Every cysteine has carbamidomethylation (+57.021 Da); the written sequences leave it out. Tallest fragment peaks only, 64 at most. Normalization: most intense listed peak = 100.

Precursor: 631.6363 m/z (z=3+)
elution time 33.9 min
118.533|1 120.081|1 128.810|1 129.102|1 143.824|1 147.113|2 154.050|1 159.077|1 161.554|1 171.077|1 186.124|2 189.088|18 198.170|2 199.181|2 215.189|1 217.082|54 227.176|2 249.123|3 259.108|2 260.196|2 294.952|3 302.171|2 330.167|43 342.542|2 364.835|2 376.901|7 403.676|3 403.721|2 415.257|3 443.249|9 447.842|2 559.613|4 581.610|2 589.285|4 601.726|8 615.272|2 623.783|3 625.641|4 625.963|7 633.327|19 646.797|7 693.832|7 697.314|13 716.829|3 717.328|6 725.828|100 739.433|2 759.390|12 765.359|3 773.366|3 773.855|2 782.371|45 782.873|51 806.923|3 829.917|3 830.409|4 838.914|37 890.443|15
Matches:
1. SELLGTDSAEPEM(ox)DVRK [secure, 99%]
Theoretical neutral mass: 1891.8833 Da
Intensity explained: 81%
Protein: Vesicle transport protein USE1 (USE1, Q9NZ43)
Residues: 123-139
Protein's organism: Homo sapiens
Stretches of unproven order: S1-E2, S8-E10, P11-R16
Peak assignments:
  147.113 y1
  890.443 y7
  589.285 y10^2+
  646.797 y11^2+
  697.314 y12^2+
  725.828 y13^2+
  782.371 y14^2+
  838.914 y15^2+
  559.613 y15^3+
  217.082 b2
  330.167 b3
  443.249 b4
  129.102 y1-H2O
  693.832 y13-CH4SO^2+
  716.829 y13-H2O^2+
  773.366 y14-H2O^2+
  773.855 y14-NH3^2+
  829.917 y15-H2O^2+
  830.409 y15-NH3^2+
  189.088 a2
  302.171 a3
  415.257 a4
  625.963 precursor-NH3^3+
  159.077 internal GT
  199.181 internal LL-CO
  227.176 internal LL
  782.873 y14^2+ iso1

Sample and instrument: This sample is of Homo sapiens origin. Digestion: trypsin. Fragmentation was carried out by HCD.